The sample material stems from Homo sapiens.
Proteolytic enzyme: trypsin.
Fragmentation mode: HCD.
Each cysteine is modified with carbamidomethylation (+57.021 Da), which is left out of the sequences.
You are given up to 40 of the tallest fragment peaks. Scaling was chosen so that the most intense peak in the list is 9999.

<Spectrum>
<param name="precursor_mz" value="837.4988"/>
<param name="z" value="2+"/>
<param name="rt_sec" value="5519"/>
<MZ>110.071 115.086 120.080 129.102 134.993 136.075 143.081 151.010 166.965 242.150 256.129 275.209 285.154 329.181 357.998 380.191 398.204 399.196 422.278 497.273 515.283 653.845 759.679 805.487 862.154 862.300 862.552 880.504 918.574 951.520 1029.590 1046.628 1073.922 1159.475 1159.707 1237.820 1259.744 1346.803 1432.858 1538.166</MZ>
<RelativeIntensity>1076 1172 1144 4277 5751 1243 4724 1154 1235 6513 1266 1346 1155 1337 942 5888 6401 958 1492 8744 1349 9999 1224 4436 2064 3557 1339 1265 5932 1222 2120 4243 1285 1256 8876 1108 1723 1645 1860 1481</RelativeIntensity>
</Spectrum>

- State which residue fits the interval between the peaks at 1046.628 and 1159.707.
  Gap 113.079: leucine or isoleucine (L/I), residue mass 113.084.

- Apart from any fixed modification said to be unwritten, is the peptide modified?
  Yes, the peptide carries carbamylation on the N-terminus.

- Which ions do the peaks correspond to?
  275.21 (y2 +KK); 422.28 (y3 +F); 805.49 (y7); 918.57 (y8 +L); 1046.63 (y9 +Q); 1159.71 (y10 +L); 1432.86 (y13 +SSV); 143.08 (b1 +(+43.01)-V); 242.15 (b2 +V); 329.18 (b3 +S); 515.28 (b5 +SV); 129.10 (y1-H2O); 1029.59 (y9-NH3); 398.20 (b4-H2O); 497.27 (b5-H2O); 115.09 (a1); 285.15 (int. LGN); 120.08 (Imm-F)

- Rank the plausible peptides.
  (+43.01)-VVSSVLQLGNIVFKK [99%]

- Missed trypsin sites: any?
  Total missed: 1 (after K14).

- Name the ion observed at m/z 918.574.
  m/z 918.574 represents y8, namely the last 8 residues (LGNIVFKK), charge 1+.